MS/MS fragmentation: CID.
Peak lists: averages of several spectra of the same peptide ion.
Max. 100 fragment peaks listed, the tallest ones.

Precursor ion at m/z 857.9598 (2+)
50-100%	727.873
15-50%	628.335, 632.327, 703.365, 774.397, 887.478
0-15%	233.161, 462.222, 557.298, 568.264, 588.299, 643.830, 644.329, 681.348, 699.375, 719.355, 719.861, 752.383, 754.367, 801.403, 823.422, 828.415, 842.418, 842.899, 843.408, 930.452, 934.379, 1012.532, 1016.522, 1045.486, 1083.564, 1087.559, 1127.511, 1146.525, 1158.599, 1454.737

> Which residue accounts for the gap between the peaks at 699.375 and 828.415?
It works out to 129.040, which fits glutamate (E) (residue mass 129.043).

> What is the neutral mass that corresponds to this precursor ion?
Subtract 1.00728 from the m/z and multiply the result by 2: 1713.905 Da.

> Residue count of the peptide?
The peptide has 17 residues.

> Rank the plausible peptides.
LFPAQAAELAAGLEASR
Confidence: 0.99

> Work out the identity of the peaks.
y4+ (462.222); y6+ (632.327); y7+ (703.365); y8+ (774.397); y9+ (887.478); y10+ (1016.522); y11+ (1087.559); y12+ (1158.599); y13++ (643.830); y15+ (1454.737); y15++ (727.873); y16++ (801.403); b5+ (557.298); b6+ (628.335); b7+ (699.375); b8+ (828.415); b10+ (1012.532); b11+ (1083.564); y15-NH3++ (719.355); a2+ (233.161); PAQAAE internal (568.264); y13++ isotope (644.329)

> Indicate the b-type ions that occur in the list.
b5, b6, b7, b8, b10 and b11.

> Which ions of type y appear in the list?
y4, y6, y7, y8, y9, y10, y11, y12, y13, y15 and y16.